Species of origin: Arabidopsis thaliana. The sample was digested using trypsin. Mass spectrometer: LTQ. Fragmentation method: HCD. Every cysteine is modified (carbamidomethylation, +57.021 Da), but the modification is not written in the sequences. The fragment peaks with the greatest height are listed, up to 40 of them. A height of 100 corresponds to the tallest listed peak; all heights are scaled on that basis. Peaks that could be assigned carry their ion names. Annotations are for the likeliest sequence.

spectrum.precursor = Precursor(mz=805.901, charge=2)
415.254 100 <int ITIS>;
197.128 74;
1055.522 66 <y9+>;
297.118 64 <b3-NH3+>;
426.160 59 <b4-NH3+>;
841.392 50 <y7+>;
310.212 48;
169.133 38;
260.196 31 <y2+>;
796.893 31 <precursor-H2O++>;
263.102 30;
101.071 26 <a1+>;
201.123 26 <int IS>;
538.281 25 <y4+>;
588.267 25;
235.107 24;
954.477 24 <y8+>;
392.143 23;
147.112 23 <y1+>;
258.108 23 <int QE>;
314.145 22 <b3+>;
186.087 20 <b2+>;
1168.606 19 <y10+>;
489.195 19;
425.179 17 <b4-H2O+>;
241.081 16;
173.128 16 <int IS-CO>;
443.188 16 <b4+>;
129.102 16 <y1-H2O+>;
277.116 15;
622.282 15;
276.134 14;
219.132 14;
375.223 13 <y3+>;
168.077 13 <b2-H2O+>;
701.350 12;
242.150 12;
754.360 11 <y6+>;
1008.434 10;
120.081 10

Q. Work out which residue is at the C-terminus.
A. It is lysine (K).

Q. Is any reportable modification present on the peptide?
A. Negative.

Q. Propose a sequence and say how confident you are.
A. QGQEITISTDYDLK
Estimated confidence: 0.99
Next best: n/a